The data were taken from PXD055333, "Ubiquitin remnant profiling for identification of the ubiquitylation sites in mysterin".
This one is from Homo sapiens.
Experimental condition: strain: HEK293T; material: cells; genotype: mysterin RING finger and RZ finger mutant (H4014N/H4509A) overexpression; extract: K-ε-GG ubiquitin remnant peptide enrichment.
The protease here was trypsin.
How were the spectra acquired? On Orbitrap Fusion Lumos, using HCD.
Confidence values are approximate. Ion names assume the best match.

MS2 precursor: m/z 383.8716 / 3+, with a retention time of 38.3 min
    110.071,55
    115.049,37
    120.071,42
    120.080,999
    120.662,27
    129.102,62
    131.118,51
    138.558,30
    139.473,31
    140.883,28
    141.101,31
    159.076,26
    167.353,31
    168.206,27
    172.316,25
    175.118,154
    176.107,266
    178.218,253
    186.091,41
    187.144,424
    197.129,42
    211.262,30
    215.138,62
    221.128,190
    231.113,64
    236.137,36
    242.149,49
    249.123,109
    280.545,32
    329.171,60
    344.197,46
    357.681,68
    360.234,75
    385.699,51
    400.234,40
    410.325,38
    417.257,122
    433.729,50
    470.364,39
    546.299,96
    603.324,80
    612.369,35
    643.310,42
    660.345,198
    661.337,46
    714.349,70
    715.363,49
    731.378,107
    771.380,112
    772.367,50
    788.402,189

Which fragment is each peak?
175.118 is y1 +R, 417.257 is y2 +K(+114.04), 546.299 is y3 +E, 660.345 is y4 +N, 788.402 is y5 +Q, 249.123 is b2 +FT, 400.234 is y2-NH3, 643.310 is y4-NH3, 771.380 is y5-NH3, 385.699 is y5-H2O(2+), 231.113 is b2-H2O, 344.197 is b3-H2O, 221.128 is a2, 187.144 is int TI-CO, 197.129 is int TI-H2O, 215.138 is int TI, 242.149 is int IQ, 120.080 is imm. F

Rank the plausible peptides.
FTIQNEK(+114.04)R [99%]

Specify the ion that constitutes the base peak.
m/z 120.080 = imm. F; the immonium ion of phenylalanine.

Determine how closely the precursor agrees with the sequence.
Referenced to the computed m/z of 383.8719, the error is -0.7 ppm.

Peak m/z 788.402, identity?
m/z 788.402 = y5; the last 5 residues (QNEKR), charge 1+.